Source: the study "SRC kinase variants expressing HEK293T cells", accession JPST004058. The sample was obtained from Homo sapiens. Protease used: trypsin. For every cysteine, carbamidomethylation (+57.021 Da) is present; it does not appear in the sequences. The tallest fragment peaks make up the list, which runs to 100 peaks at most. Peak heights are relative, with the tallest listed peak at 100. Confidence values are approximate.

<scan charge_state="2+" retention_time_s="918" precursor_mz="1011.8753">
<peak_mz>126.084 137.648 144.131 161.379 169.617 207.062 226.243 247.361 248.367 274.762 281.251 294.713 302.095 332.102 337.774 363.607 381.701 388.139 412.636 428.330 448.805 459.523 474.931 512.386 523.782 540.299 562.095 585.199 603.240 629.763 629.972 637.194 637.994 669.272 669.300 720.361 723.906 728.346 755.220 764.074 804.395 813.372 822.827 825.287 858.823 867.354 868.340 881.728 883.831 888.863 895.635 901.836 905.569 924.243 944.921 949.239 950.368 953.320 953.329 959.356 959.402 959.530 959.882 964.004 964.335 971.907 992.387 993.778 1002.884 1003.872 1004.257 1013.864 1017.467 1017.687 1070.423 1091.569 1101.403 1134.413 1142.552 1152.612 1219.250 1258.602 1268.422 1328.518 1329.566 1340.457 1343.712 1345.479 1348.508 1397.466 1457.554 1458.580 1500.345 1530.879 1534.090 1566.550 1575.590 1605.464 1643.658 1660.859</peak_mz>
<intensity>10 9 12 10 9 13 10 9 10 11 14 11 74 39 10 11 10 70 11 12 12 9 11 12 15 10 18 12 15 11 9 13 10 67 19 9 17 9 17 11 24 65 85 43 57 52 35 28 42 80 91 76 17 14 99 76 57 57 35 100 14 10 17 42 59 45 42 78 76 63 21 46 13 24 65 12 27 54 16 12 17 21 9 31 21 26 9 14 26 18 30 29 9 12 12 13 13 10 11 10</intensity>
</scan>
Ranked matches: {"SHVTEEEEEEEEEESDS": "90%"}
Modifications: none
Calculated monoisotopic mass: 2021.7345 Da
Intensity explained: 16%
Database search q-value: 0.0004
Protein match: snRNA-activating protein complex subunit 5 (SNAPC5, O75971)
Protein positions: 82-98
Order not shown by the fragments: S1-E6, E13-S15
Peak labels:
b15 2+: 901.836
y8: 953.320
b16 2+: 959.356
precursor-H2O 2+: 1002.884
b9: 1070.423
b11: 1328.518
y11: 1340.457
b12: 1457.554